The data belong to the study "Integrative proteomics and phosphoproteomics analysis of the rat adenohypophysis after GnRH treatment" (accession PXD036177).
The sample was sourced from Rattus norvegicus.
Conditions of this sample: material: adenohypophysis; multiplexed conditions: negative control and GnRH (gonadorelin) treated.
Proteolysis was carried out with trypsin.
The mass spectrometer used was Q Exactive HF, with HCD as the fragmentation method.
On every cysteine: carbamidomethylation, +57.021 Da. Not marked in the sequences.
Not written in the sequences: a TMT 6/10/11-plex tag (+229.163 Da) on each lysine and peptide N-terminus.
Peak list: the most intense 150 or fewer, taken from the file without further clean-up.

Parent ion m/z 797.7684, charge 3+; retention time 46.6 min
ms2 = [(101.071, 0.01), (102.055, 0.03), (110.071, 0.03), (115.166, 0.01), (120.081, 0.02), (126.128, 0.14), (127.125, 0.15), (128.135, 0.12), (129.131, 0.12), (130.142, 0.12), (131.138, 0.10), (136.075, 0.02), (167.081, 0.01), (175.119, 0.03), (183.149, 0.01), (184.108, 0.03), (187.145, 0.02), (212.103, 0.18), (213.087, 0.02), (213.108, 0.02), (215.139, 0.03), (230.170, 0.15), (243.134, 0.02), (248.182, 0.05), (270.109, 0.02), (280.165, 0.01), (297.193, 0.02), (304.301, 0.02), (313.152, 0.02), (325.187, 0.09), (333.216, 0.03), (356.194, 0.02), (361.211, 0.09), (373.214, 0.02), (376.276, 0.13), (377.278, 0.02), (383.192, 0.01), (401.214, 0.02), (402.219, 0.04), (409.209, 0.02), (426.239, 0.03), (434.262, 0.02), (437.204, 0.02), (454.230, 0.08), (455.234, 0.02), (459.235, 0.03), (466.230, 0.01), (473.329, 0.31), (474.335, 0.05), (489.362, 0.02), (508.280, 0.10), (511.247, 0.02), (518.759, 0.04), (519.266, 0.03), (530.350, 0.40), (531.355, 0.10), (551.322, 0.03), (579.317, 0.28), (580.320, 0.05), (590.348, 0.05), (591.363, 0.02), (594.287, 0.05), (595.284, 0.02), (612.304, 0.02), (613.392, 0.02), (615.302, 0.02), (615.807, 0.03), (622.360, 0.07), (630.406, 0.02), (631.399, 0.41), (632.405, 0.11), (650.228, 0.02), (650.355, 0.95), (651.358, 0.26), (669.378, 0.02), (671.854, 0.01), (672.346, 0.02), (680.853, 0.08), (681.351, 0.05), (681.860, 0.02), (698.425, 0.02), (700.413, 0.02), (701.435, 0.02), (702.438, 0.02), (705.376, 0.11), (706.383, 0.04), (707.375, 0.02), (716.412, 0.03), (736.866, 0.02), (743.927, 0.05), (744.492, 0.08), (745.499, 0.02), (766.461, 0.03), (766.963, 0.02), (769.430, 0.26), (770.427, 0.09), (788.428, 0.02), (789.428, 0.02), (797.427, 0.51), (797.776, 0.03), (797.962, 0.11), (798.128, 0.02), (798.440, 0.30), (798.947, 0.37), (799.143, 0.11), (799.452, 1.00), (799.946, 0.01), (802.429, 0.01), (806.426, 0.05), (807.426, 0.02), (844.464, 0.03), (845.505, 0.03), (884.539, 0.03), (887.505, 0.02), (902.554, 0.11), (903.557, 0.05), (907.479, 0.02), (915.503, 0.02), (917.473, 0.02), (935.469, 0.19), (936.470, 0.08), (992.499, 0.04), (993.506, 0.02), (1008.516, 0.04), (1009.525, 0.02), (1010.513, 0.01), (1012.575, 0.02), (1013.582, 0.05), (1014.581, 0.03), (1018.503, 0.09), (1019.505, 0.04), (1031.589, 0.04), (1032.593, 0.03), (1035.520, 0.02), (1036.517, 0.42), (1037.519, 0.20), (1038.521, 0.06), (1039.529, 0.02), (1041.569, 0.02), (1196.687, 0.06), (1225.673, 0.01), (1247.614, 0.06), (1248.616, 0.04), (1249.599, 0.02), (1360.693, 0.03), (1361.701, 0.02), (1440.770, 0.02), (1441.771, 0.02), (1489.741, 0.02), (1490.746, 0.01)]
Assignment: GFGVDTETPNLEGTLTGPK
Estimated confidence: confident, 99%
Modified residues: only the fixed ones
Calculated mass: 2390.2735 Da
Mass error: +4.1 ppm
Share of listed intensity explained: 41%
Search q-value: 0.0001
Protein: AHNAK nucleoprotein (Ahnak, A0ABK0LFP9)
Organism: Rattus norvegicus
Order taken from the database: G1-F2, G3-V4, P9-N10, G13-L15
Ion assignments:
  376.276 y1
  473.329 y2
  530.350 y3
  631.399 y4
  902.554 y7
  1031.589 y8
  434.262 b2
  590.348 b4
  705.376 b5
  806.426 b6
  935.469 b7
  1036.517 b8
  1247.614 b10
  1360.693 b11
  1489.741 b12
  613.392 y4-H2O
  884.539 y7-H2O
  1013.582 y8-H2O
  1018.503 b8-H2O
  907.479 a7
  1008.516 a8
  313.152 int. TPN
  325.187 int. PNL
  454.230 int. PNLE
  612.304 int. PNLEGT
  102.055 E immonium
  120.081 F immonium
  230.170 intact tag
  126.128 reporter ion
  127.125 reporter ion
  128.135 reporter ion
  129.131 reporter ion
  130.142 reporter ion
  131.138 reporter ion
  377.278 y1 isotope
  455.234 int. PNLE isotope
  474.335 y2 isotope
  531.355 y3 isotope
  632.405 y4 isotope
  706.383 b5 isotope
  807.426 b6 isotope
  903.557 y7 isotope
  936.470 b7 isotope
  1009.525 a8 isotope
  1014.581 y8-H2O isotope
  1019.505 b8-H2O isotope
  1032.593 y8 isotope
  1037.519 b8 isotope
  1038.521 b8 2nd isotope
  1039.529 b8 3rd isotope
  1248.616 b10 isotope
  1361.701 b11 isotope
  1490.746 b12 isotope